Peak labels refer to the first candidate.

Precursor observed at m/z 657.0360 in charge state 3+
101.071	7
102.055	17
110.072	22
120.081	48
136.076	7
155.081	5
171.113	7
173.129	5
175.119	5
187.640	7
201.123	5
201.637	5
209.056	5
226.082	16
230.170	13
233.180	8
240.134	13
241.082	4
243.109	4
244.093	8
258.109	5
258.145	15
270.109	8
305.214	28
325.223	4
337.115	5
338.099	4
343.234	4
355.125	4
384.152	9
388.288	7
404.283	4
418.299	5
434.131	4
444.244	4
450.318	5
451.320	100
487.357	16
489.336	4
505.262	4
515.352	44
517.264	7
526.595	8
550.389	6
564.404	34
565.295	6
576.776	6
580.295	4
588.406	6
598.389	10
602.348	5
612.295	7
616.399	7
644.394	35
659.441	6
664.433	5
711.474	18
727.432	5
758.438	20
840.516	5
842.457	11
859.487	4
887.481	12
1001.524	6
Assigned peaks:
mz,ion
451.320,y1 +K[TMTpro]
564.404,y2 +L
711.474,y3 +F
840.516,y4 +E
515.352,b2 +[TMTpro]-PL
644.394,b3 +E
758.438,b4 +N
887.481,b5 +E
1001.524,b6 +N
487.357,a2
616.399,a3
859.487,a5
226.082,int EN-H2O
243.109,int NQ
244.093,int EN
258.109,int QE
101.071,Imm-Q
102.055,Imm-E
120.081,Imm-F
305.214,whole tag
Possible sequences:
* [TMTpro]-PLENENQEFLK[TMTpro] - very high, 99%
Modified residues: a TMTpro tag on the N-terminus and a TMTpro tag on K11
Protein's organism: Homo sapiens

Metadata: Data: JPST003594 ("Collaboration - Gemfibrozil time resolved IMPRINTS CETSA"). The sample material stems from Homo sapiens. The sample: strain: PC3; fraction: 7. Proteins were cut into peptides with trypsin. How were the spectra acquired? On Q Exactive, using HCD.